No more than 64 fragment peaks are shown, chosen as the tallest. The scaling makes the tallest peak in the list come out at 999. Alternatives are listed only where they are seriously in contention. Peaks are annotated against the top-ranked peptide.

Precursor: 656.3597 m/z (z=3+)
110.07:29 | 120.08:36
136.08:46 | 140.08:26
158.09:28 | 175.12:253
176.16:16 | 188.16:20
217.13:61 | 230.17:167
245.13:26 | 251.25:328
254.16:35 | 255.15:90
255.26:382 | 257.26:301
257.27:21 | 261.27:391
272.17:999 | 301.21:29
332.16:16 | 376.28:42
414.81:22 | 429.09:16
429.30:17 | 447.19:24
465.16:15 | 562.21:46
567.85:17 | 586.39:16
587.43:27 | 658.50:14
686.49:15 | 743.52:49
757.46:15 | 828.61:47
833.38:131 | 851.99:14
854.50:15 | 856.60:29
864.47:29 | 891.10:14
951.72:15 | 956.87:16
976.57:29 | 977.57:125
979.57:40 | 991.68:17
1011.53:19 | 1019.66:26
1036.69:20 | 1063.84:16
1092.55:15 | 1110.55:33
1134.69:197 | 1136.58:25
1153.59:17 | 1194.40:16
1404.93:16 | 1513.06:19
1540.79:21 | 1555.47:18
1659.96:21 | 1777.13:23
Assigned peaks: 175.12 [y1]; 272.17 [y2]; 833.38 [y7]; 587.43 [b1]; 686.49 [b2]; 743.52 [b3]; 856.60 [b4]; 1019.66 [b5]; 1134.69 [b6]; 567.85 [b6++]; 158.09 [y1-NH3]; 254.16 [y2-H2O]; 255.15 [y2-NH3]; 658.50 [a2]; 828.61 [a4]; 991.68 [a5]; 217.13 [int PF-CO]; 245.13 [int PF]; 332.16 [int PFS]; 447.19 [int DPFS]; 465.16 [int FSDD]; 562.21 [int PFSDD]; 120.08 [imm F]; 136.08 [imm Y]; 230.17 [cleaved tag]
Peptide candidates: {"[TMT6plex]-K[TMT6plex]VGIYDPFSDDPR": "firm"}
Modifications: a TMT 6/10/11-plex tag on the N-terminus and a TMT 6/10/11-plex tag on K1
Chemical formula: C84[13C]8H141N19[15N]2O26
Matched intensity: 52%
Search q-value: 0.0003
Source protein: Lethal(2) giant larvae protein (MGAL_10B072131, A0A8B6C4P6)
Location: 210-222
Neutral mass: 1966.057 Da
Stretches of unproven order: P7-D11

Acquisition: The sample derives from Mytilus galloprovincialis. Conditions of this sample: run type: fraction series; material: gills; mixed conditions: control, solvent control (acetone) and TDCPP 10 µg/L at 7 and 28 days; extract: high pH reversed-phase peptide fraction; fraction: fraction 5. Proteins were digested with trypsin. The peptides were measured on LTQ Orbitrap Elite.